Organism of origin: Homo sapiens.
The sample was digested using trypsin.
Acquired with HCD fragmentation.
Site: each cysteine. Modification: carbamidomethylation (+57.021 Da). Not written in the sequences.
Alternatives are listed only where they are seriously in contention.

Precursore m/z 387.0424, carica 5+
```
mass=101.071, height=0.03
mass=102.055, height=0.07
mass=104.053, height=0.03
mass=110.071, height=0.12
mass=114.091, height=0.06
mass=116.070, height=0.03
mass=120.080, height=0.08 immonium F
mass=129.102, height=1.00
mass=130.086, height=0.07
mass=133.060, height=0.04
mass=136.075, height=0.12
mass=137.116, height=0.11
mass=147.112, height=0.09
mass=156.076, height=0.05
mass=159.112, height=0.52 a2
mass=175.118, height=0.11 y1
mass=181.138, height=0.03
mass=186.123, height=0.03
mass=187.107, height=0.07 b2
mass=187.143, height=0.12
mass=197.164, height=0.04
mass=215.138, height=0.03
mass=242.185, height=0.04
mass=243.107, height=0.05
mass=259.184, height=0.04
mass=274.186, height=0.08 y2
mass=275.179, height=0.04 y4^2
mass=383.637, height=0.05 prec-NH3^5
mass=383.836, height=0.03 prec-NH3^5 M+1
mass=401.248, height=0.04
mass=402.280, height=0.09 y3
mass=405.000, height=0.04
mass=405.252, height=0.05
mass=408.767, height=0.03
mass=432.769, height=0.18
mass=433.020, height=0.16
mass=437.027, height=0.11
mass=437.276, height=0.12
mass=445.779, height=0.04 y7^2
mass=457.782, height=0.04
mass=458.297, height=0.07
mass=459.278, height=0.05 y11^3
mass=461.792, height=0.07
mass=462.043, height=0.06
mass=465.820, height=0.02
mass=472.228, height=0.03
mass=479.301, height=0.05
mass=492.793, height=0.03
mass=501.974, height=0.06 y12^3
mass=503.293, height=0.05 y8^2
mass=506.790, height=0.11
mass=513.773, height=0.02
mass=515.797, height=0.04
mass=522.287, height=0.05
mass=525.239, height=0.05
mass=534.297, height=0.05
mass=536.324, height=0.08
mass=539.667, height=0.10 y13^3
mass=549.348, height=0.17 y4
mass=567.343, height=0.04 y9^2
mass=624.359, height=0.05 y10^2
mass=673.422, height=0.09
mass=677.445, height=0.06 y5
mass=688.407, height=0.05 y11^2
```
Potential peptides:
- SVKIKKNKDNVKFKVR | 99%
Formula: C87H155N27O22
Mass error: -4.3 ppm
Order not shown by the fragments: S1-V2, N10-V11